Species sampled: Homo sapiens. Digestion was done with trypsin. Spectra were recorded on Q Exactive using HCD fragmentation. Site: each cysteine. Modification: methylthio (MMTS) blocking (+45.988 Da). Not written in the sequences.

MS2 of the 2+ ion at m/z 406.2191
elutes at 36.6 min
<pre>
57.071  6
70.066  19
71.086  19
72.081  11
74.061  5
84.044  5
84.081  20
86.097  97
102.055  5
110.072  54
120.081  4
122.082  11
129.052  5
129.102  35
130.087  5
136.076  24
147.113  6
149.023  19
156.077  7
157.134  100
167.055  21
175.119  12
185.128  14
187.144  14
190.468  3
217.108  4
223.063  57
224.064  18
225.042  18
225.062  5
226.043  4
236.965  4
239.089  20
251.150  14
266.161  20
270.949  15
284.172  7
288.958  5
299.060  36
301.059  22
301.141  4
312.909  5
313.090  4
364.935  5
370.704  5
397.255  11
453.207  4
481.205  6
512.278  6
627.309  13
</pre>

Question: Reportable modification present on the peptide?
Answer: None to report.

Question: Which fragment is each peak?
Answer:
147.113 → y1 +K
284.172 → y2 +H
397.255 → y3 +L
512.278 → y4 +D
627.309 → y5 +D
370.704 → y6 2+ +L
185.128 → b2 +AL
129.102 → y1-H2O
130.087 → y1-NH3
266.161 → y2-H2O
157.134 → a2
481.205 → internal DDLH
84.081 → immonium K-NH3
86.097 → immonium L/I
110.072 → immonium H

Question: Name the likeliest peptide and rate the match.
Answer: ALDDLHK
Estimated confidence: 0.99
Alternatives: none found

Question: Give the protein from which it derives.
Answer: Transcription factor JunB (JUNB, P17275), residues 142 to 148.

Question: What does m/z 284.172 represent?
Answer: For m/z 284.172, the assignment is y2: the last 2 residues (HK), charge 1+.

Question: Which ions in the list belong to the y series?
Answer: y1, y2, y3, y4, y5 and y6.